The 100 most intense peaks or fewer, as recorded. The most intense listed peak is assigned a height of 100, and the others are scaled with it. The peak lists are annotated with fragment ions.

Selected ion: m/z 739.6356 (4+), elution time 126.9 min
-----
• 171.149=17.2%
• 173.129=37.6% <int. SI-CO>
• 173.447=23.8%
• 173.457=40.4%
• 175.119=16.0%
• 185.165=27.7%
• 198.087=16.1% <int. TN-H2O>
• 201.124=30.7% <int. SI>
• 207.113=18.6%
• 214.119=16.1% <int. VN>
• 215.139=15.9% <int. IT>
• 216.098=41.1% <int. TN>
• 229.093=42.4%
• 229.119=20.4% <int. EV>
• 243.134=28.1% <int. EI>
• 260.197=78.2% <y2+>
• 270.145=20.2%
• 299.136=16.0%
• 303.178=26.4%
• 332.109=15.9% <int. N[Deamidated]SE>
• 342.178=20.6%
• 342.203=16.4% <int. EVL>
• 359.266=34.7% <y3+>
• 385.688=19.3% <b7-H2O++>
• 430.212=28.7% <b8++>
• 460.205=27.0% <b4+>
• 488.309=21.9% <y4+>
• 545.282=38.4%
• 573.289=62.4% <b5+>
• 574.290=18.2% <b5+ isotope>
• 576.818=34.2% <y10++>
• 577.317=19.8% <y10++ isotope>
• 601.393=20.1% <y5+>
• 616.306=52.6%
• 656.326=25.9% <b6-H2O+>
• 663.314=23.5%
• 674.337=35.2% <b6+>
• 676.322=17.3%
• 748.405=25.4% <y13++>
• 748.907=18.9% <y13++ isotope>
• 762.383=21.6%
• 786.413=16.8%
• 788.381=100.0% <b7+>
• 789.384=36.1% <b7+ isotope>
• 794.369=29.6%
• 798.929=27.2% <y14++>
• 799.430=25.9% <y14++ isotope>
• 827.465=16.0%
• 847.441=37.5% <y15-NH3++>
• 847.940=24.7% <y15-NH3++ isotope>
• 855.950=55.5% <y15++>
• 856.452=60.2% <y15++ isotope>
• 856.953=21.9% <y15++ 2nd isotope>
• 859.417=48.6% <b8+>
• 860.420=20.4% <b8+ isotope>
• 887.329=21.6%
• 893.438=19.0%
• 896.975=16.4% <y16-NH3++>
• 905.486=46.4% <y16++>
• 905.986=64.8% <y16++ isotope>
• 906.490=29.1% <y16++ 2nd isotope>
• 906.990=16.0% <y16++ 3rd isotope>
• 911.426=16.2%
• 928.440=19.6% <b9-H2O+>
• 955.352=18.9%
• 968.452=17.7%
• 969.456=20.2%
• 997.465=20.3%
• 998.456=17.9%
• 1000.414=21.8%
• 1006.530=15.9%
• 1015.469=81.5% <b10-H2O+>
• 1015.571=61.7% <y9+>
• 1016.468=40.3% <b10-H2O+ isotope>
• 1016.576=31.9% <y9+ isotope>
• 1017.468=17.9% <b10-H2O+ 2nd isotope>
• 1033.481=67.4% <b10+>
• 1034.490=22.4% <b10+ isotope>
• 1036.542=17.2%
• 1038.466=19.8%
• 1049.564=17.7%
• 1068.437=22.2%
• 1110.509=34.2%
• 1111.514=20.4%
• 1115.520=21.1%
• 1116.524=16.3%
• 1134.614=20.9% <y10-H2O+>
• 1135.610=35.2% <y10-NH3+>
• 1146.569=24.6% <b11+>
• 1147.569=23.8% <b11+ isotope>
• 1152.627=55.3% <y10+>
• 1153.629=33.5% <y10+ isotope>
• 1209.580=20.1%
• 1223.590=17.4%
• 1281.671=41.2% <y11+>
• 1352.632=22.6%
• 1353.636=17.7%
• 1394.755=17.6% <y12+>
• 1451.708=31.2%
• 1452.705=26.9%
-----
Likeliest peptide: KN[Deamidated]SEITNASSIVNTTLEHGEEVLEVIK
Est. probability: 0.98
Theoretical neutral mass: 2954.5084 Da | Precursor error: +1.6 ppm | Share of listed intensity explained: 66% | Bonds covered: 18 of 26 | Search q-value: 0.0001 | Species: Fusobacterium nucleatum | Precursor neutral mass: 2954.513 Da | Stretches of unproven order: K1-E4, G19-V22, I26-K27

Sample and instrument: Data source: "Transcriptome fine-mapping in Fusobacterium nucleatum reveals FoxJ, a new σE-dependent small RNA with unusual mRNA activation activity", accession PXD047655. In terms of species, the sample is from Fusobacterium nucleatum subsp. nucleatum ATCC 23726. Conditions of this sample: strain: ATCC 23726; material: cells; genome: NZ_CP028109.1. Protein cleavage by trypsin. Instrument: Orbitrap Fusion (fragmentation by HCD).